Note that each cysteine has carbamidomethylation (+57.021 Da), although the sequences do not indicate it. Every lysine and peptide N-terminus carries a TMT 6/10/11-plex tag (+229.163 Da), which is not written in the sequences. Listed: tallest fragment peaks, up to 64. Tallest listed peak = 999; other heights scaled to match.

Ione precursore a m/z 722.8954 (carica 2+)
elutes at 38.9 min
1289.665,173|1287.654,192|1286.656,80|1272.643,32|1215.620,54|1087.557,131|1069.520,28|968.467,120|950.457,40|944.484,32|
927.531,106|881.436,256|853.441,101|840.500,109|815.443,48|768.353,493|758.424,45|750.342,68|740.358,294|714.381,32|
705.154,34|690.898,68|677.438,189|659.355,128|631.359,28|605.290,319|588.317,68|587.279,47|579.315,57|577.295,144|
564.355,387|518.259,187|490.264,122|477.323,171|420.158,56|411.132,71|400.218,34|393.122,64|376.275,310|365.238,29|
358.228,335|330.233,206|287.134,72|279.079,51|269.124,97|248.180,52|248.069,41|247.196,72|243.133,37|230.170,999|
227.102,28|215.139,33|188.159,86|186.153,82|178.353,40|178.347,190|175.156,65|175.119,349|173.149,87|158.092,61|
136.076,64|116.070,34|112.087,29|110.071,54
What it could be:
- QCSYISTK | 0.99
Elemental formula: C57[13C]8H107N13[15N]2O19S
Theoretical neutral mass: 1443.7797 Da
Intensity explained: 67%
Bond coverage: 7 of 7
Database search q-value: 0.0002
Protein: KAT8 regulatory NSL complex subunit 2 (KANSL2, Q9H9L4)
Protein positions: 60-67
Taxon: Homo sapiens
Precursor neutral mass: 1443.776 Da
Order not shown by the fragments: none
Explained peaks: y1 376.275; y2 477.323; y3 564.355; y4 677.438; y5 840.500; y6 927.531; y7 1087.557; b1 358.228; b2 518.259; b3 605.290; b4 768.353; b5 881.436; b6 968.467; b7 1069.520; b3-H2O 587.279; b4-H2O 750.342; b6-H2O 950.457; a1 330.233; a2 490.264; a3 577.295; a4 740.358; a5 853.441; precursor-NH3++ 714.381; int. CS 248.069; int. CSY-H2O 393.122; int. CSY 411.132; immonium Y 136.076; whole tag 230.170

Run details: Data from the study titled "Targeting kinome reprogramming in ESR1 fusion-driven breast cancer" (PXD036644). The study's record names Homo sapiens and Mus musculus. Cryo-pulverized tumors lysed in 8M urea, LysC/trypsin digested, TMT11 labelled, high-pH RP fractionated (96 to 25 fractions); Fe-NTA phosphopeptide enrichment; Easy-nLC 1200 with Orbitrap Fusion Lumos, HCD. The sample: material: patient-derived xenograft tumor; clinical group: ER-positive breast cancer; fraction: 04. Peptides were generated by digestion with trypsin. Peptide fragmentation: HCD.